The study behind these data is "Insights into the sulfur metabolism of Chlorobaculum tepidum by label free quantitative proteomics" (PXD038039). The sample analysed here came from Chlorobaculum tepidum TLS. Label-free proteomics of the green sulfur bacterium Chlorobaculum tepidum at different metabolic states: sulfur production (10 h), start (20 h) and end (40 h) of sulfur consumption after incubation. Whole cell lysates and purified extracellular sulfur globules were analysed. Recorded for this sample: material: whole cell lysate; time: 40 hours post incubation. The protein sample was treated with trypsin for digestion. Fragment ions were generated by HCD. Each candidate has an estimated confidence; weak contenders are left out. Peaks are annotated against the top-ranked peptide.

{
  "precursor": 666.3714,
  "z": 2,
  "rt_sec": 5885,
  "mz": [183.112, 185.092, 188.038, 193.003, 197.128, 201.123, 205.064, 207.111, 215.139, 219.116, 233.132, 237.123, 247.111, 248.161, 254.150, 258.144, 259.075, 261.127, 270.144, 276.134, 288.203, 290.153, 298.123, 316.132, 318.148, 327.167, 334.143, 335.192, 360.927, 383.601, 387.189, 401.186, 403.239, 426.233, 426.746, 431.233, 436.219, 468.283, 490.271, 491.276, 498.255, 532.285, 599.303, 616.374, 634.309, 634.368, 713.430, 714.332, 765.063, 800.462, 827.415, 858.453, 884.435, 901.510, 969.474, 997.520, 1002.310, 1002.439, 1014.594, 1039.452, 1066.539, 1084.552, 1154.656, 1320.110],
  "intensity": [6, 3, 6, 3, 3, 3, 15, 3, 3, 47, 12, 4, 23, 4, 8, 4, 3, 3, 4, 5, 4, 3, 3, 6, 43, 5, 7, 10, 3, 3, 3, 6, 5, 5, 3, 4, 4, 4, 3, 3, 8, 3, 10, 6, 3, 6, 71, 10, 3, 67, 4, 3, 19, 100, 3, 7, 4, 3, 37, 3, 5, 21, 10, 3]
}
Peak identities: 288.203 -> y2; 616.374 -> y6; 713.430 -> y7; 800.462 -> y8; 901.510 -> y9; 1014.594 -> y10; 318.148 -> b3; 431.233 -> b4; 532.285 -> b5; 1154.656 -> y12-CH4SO; 254.150 -> b3-CH4SO; 468.283 -> b5-CH4SO; 290.153 -> a3; 403.239 -> a4; 634.368 -> prec-CH4SO(2+); 185.092 -> int. SP; 197.128 -> int. IT-H2O; 205.064 -> int. GM(ox); 215.139 -> int. IT; 233.132 -> int. M(ox)I-CO; 261.127 -> int. M(ox)I; 327.167 -> int. PTGA; 387.189 -> int. TSPT; 426.233 -> int. PTGAV
Top candidate: IGM(ox)ITSPTGAVIR [99%]
Mods: oxidation on M3
Molecular formula: C57H102N16O18S
Precursor mass error: +0.3 ppm
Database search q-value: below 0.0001
Measured neutral mass: 1330.728 Da
Stretches of unproven order: I1-M3, T8-V11, I12-R13
Likely interfering peptide: M(ox)VSLGIDTYSTK [z=2] - 247.111 -> b2; 248.161 -> y2; 334.143 -> b3; 335.192 -> y3; 498.255 -> y4; 599.303 -> y5; 714.332 -> y6; 827.415 -> y7; 884.435 -> y8; 997.520 -> y9; 1084.552 -> y10